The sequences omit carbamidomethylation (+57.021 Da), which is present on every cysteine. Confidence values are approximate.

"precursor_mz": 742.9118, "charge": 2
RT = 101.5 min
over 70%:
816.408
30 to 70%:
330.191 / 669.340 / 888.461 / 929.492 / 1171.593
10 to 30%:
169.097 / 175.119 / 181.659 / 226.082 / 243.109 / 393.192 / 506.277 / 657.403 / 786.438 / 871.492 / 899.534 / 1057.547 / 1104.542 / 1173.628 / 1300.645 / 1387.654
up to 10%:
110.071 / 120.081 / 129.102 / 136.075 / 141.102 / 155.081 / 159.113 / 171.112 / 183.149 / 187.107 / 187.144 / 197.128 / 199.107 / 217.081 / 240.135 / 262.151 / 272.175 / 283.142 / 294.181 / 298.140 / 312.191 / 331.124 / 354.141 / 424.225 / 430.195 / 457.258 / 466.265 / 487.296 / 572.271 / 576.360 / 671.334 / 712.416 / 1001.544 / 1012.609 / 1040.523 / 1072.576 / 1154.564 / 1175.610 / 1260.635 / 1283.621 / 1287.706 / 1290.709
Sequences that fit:
  TPITALPTELAAMR (prob. 90%)
Elemental formula: C65H113N17O20S; Mass error: +1.5 ppm; Backbone bonds with an ion: 6 of 13; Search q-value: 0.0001; Protein: Conserved protein (Rv1770, O06803); Location: 29-42; Precursor neutral mass: 1483.809 Da
Ion assignments: 888.461 = y8; 175.119 = y1; 1173.628 = y11; 1072.576 = y10; 1001.544 = y9; 171.112 = a2; 199.107 = b2; 312.191 = b3; 466.265 = b5-H2O; 294.181 = b3-H2O
Apparently also in the isolation window: VSENQLFYLMSR, 2+, precursor 743.87. Ions: 187.107 = b2; 262.151 = y2; 393.192 = y3; 430.195 = b4; 506.277 = y4; 669.340 = y5; 671.334 = b6; 816.408 = y6; 929.492 = y7; 1057.547 = y8; 1171.593 = y9

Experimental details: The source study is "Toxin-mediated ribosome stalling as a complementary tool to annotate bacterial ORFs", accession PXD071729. Sampled organism(s): Mycobacterium tuberculosis H37Rv. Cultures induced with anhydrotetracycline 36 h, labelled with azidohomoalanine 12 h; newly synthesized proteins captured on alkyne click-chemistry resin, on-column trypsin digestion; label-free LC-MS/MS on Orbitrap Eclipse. Proteins were subjected to digestion with trypsin. Which instrument? Orbitrap Eclipse.